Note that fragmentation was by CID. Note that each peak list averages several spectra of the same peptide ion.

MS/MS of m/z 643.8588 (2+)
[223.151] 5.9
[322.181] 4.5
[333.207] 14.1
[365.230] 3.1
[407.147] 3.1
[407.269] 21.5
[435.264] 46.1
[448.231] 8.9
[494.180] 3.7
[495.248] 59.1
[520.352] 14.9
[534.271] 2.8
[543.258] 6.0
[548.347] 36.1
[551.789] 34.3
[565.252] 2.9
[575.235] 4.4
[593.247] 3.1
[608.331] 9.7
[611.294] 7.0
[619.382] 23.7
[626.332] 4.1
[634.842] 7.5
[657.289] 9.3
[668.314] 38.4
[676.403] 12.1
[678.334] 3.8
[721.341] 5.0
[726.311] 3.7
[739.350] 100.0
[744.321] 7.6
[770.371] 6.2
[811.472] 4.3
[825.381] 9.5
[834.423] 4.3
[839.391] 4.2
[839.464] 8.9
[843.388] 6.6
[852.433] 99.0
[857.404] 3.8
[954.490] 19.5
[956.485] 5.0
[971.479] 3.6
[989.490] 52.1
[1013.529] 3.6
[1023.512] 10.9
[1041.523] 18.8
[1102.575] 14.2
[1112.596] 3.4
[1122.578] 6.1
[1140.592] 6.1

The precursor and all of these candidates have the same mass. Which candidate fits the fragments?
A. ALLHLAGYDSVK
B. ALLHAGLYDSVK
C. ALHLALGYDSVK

Candidate A. Matches among the b and y ions: 19 for A, 15 for B and 16 for C.

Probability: 99%
Ions assigned:
  322.181 internal HLA
  333.207 y3
  407.147 internal AGYD
  407.269 a4
  435.264 b4
  448.231 y4
  495.248 y9 2+
  520.352 a5
  548.347 b5
  551.789 y10 2+
  608.331 y11 2+
  611.294 y5
  619.382 b6
  634.842 p-H2O 2+
  668.314 y6
  676.403 b7
  721.341 y7-H2O
  739.350 y7
  811.472 a8
  834.423 y8-H2O
  839.464 b8
  852.433 y8
  954.490 b9
  971.479 y9-H2O
  989.490 y9
  1013.529 a10
  1023.512 b10-H2O
  1041.523 b10
  1102.575 y10
  1112.596 a11
  1122.578 b11-H2O
  1140.592 b11